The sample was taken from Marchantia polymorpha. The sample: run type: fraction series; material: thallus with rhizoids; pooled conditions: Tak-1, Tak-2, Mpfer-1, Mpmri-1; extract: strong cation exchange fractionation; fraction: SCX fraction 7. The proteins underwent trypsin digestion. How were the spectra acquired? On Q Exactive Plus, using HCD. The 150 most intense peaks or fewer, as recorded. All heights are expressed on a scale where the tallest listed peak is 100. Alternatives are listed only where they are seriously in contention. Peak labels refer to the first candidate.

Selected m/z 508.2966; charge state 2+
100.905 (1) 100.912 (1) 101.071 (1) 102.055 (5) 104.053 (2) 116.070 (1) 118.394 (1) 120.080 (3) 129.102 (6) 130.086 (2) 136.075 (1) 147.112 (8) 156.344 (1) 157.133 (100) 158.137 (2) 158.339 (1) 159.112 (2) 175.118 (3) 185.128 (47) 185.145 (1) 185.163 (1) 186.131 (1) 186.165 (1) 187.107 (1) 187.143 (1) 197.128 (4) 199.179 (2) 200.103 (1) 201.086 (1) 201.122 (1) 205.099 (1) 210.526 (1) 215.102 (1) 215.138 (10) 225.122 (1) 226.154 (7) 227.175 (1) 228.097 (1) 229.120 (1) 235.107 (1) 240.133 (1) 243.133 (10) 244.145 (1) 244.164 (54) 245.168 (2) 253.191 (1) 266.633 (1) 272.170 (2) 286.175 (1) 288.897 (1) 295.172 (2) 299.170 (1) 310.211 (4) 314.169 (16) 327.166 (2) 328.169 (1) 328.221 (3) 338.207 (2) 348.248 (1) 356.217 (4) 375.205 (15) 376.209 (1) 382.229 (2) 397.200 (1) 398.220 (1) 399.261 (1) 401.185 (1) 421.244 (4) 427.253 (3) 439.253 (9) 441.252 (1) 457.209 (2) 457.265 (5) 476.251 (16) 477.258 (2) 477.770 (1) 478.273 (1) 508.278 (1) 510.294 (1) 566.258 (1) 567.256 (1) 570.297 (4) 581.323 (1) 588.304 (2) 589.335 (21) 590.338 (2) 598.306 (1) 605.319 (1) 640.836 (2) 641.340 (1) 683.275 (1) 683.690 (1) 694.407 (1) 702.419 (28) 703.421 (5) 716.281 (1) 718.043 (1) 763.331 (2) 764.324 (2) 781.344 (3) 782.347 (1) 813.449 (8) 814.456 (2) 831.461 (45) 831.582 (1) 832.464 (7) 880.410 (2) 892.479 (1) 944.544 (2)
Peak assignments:
m/z 147.112: y1 +K
m/z 244.164: y2 +P
m/z 375.205: y3 +M
m/z 476.251: y4 +T
m/z 589.335: y5 +L
m/z 295.172: y5^2+
m/z 702.419: y6 +L
m/z 831.461: y7 +E
m/z 944.544: y8 +L
m/z 185.128: b2 +AL
m/z 314.169: b3 +E
m/z 427.253: b4 +L
m/z 129.102: y1-H2O
m/z 130.086: y1-NH3
m/z 226.154: y2-H2O
m/z 813.449: y7-H2O
m/z 157.133: a2
m/z 286.175: a3
m/z 399.261: a4
m/z 187.143: int LT-CO
m/z 197.128: int LT-H2O
m/z 199.179: int LL-CO
m/z 215.138: int LT
m/z 225.122: int LE-H2O
m/z 227.175: int LL
m/z 243.133: int LE
m/z 310.211: int LLT-H2O
m/z 328.221: int LLT
m/z 338.207: int LEL-H2O
m/z 356.217: int LEL
m/z 457.265: int ELLT
m/z 102.055: immonium E
m/z 104.053: immonium M
m/z 158.137: a2 iso1
m/z 186.131: b2 iso1
m/z 245.168: y2 iso1
m/z 376.209: y3 iso1
m/z 477.258: y4 iso1
m/z 590.338: y5 iso1
m/z 703.421: y6 iso1
m/z 814.456: y7-H2O iso1
m/z 832.464: y7 iso1
Proposed sequence: ALELLTMPK (almost certain)
Mods: none
Molecular formula: C46H82N10O13S
Calculated monoisotopic mass: 1014.5784 Da
Error: +0.3 ppm
Intensity explained: 83%
Source protein: Uncharacterized protein (Mp_5g00410, A0AAF6BDF8)
Location: 1082-1090
Protein's organism: Marchantia polymorpha